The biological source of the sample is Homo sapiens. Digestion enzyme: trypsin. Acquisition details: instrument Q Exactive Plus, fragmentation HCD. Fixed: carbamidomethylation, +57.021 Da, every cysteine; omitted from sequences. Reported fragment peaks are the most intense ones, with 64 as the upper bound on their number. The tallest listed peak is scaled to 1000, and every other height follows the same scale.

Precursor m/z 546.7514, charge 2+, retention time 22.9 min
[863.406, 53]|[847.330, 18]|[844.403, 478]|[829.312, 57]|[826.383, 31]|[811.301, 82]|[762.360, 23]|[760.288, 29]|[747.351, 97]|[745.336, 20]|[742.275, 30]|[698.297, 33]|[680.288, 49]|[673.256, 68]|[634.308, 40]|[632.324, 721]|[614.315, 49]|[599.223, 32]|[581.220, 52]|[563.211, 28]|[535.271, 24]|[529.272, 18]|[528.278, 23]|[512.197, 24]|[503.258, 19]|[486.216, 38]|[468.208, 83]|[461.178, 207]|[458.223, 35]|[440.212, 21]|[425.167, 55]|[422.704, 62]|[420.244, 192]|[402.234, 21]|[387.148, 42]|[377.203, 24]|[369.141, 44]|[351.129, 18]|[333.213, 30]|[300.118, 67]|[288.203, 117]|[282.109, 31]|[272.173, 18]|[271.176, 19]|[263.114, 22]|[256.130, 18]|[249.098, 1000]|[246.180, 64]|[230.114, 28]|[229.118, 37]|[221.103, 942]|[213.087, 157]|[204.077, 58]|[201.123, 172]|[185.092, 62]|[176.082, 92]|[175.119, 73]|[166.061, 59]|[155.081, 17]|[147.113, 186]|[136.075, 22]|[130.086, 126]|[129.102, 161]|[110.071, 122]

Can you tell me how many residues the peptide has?
Length: 10 residues.

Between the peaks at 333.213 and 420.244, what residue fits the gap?
It works out to 87.031, which fits serine (S) (residue mass 87.032).

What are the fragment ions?
147.113	y_1
246.180	y_2
333.213	y_3
420.244	y_4
535.271	y_5
632.324	y_6
747.351	y_7
844.403	y_8
422.704	y_8 2+
249.098	b_2
461.178	b_4
673.256	b_6
760.288	b_7
129.102	y_1-H2O
130.086	y_1-NH3
402.234	y_4-H2O
614.315	y_6-H2O
742.275	b_7-H2O
829.312	b_8-H2O
221.103	a_2
185.092	int. PD-CO
213.087	int. PD
282.109	int. PDS-H2O
300.118	int. PDS
387.148	int. PDSS
425.167	int. PDPD
486.216	int. PDSSV
512.197	int. PDPDS
110.071	immonium H

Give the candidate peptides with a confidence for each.
[Gln->pyro-Glu]-QHPDPDSSVK
P(correct): 0.99
Also possible: none

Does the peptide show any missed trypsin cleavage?
No.

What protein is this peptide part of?
Lipopolysaccharide-responsive and beige-like anchor protein (LRBA, P50851), residues 803 to 812.